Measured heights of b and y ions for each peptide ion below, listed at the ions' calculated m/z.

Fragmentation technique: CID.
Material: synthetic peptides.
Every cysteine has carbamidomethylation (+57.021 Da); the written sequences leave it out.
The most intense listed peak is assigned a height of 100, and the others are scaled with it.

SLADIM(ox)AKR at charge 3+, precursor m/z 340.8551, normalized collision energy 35
m/z 201.123 intensiteit 12 = b2
m/z 317.689 intensiteit 4 = y5 2+
m/z 375.202 intensiteit 4 = y6 2+
m/z 410.721 intensiteit 100 = y7 2+
m/z 467.263 intensiteit 2 = y8 2+

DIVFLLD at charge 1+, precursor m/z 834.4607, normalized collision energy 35
m/z 328.187 intensiteit 6 = b3
m/z 360.213 intensiteit 2 = y3
m/z 475.255 intensiteit 16 = b4
m/z 507.281 intensiteit 10 = y4
m/z 588.339 intensiteit 65 = b5
m/z 606.350 intensiteit 4 = y5
m/z 701.423 intensiteit 100 = b6

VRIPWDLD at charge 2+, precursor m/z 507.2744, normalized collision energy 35
m/z 247.129 intensiteit 6 = y2
m/z 256.177 intensiteit 4 = b2
m/z 362.156 intensiteit 2 = y3
m/z 369.261 intensiteit 9 = b3
m/z 384.214 intensiteit 8 = b6 2+
m/z 440.756 intensiteit 100 = b7 2+
m/z 457.740 intensiteit 3 = y7 2+
m/z 466.314 intensiteit 2 = b4
m/z 645.288 intensiteit 11 = y5
m/z 652.393 intensiteit 8 = b5
m/z 758.372 intensiteit 7 = y6
m/z 767.420 intensiteit 19 = b6
m/z 880.504 intensiteit 10 = b7

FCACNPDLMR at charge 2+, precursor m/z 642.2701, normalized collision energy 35
m/z 306.159 intensiteit 8 = y2
m/z 308.106 intensiteit 25 = b2
m/z 379.143 intensiteit 12 = b3
m/z 419.243 intensiteit 9 = y3
m/z 488.721 intensiteit 1 = y8 2+
m/z 534.270 intensiteit 5 = y4
m/z 539.174 intensiteit 8 = b4
m/z 568.736 intensiteit 21 = y9 2+
m/z 631.323 intensiteit 43 = y5
m/z 653.217 intensiteit 7 = b5
m/z 745.366 intensiteit 22 = y6
m/z 750.270 intensiteit 3 = b6
m/z 865.297 intensiteit 6 = b7
m/z 905.397 intensiteit 40 = y7
m/z 976.434 intensiteit 100 = y8
m/z 978.381 intensiteit 5 = b8
m/z 1109.421 intensiteit 5 = b9
m/z 1136.465 intensiteit 2 = y9

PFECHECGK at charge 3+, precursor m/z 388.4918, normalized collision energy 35
m/z 147.113 intensiteit 2 = y1
m/z 204.134 intensiteit 2 = y2
m/z 245.128 intensiteit 7 = b2
m/z 315.637 intensiteit 5 = y5 2+
m/z 336.134 intensiteit 10 = b5 2+
m/z 364.165 intensiteit 21 = y3
m/z 374.171 intensiteit 10 = b3
m/z 395.652 intensiteit 10 = y6 2+
m/z 400.655 intensiteit 4 = b6 2+
m/z 460.173 intensiteit 18 = y7 2+
m/z 480.671 intensiteit 7 = b7 2+
m/z 493.208 intensiteit 14 = y4
m/z 509.181 intensiteit 4 = b8 2+
m/z 534.202 intensiteit 100 = b4
m/z 630.266 intensiteit 4 = y5
m/z 671.261 intensiteit 2 = b5
m/z 790.297 intensiteit 4 = y6

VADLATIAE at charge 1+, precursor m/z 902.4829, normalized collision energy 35
m/z 399.224 intensiteit 4 = b4
m/z 433.229 intensiteit 4 = y4
m/z 470.261 intensiteit 9 = b5
m/z 504.266 intensiteit 2 = y5
m/z 571.309 intensiteit 18 = b6
m/z 684.393 intensiteit 100 = b7
m/z 755.430 intensiteit 44 = b8